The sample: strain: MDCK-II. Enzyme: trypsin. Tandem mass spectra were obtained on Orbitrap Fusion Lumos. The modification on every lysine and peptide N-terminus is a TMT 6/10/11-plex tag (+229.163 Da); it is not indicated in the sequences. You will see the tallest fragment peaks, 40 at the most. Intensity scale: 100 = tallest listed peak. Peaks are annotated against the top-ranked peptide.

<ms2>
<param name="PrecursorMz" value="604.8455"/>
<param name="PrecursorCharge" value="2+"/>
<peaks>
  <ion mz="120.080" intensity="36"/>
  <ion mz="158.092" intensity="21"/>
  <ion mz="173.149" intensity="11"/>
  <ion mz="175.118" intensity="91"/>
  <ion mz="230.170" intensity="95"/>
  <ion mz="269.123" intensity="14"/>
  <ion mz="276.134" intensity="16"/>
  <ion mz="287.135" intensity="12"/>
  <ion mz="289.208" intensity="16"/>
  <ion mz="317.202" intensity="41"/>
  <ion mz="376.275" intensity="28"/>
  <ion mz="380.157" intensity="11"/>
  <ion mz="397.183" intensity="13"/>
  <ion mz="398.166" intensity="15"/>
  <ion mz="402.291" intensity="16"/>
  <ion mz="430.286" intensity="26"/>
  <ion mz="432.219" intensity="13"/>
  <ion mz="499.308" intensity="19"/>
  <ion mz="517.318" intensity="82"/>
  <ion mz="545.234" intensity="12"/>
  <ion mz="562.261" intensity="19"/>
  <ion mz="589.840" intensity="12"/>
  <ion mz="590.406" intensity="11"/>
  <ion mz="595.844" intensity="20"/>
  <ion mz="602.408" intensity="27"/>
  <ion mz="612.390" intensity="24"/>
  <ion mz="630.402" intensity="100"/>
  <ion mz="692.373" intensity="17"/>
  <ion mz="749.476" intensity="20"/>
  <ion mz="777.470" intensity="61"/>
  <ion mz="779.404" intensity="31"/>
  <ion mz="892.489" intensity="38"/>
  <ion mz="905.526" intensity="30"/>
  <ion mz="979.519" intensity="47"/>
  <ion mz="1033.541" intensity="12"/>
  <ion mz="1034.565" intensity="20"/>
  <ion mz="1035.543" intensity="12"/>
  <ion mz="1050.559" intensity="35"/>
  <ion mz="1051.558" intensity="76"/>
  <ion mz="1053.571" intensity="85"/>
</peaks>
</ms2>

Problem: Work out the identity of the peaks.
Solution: 175.12: y1, 432.22: y3, 692.37: y5, 779.40: y6, 892.49: y7, 317.20: b1, 430.29: b2, 517.32: b3, 630.40: b4, 777.47: b5, 905.53: b6, 1034.57: b7, 158.09: y1-NH3, 287.14: y2-NH3, 562.26: y4-NH3, 499.31: b3-H2O, 612.39: b4-H2O, 289.21: a1, 402.29: a2, 602.41: a4, 749.48: a5, 595.84: precursor-H2O++, 276.13: internal FQ, 120.08: Imm-F, 230.17: intact tag

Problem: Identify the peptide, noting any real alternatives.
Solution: SISIFQER
Confidence in the match: 99%